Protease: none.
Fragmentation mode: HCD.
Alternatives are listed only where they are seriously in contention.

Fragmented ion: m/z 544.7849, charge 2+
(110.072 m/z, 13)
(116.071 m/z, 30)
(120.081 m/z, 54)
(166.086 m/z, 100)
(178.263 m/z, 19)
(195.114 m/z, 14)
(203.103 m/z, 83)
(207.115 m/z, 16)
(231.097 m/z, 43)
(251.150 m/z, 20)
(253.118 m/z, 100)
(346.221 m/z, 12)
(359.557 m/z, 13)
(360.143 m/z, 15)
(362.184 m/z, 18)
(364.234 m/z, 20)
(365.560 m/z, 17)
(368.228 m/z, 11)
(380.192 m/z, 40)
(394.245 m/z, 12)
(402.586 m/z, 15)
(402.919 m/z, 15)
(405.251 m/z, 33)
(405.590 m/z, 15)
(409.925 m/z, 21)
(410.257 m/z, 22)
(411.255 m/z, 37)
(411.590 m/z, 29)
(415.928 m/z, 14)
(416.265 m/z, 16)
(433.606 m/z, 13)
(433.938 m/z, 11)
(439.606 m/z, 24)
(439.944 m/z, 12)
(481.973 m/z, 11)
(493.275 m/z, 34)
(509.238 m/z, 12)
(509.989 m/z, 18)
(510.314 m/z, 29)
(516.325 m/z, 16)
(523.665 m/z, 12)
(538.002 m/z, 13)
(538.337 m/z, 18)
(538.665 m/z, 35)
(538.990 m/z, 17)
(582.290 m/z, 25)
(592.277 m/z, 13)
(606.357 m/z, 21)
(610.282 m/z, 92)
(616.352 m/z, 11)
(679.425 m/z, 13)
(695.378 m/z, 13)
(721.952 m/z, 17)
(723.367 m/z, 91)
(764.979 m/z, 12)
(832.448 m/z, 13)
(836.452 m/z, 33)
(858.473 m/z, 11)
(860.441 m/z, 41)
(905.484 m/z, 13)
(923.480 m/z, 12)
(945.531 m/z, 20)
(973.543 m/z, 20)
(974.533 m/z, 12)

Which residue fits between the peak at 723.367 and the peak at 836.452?
The match is leucine or isoleucine (L/I): gap 113.085, residue mass 113.084.

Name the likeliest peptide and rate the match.
TEELHIISF [high, 99%]

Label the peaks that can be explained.
m/z 166.086: y1
m/z 253.118: y2
m/z 610.282: b5
m/z 723.367: b6
m/z 203.103: a2
m/z 120.081: imm. F
m/z 231.097: b2
m/z 380.192: internal ELH
m/z 493.275: internal ELHI
m/z 836.452: b7
m/z 582.290: a5
m/z 364.234: internal LHI
m/z 251.150: internal LH
m/z 362.184: b6(2+)
m/z 360.143: b3
m/z 592.277: b5-H2O
m/z 110.072: imm. H
m/z 923.480: b8
m/z 509.238: internal EELH
m/z 858.473: y7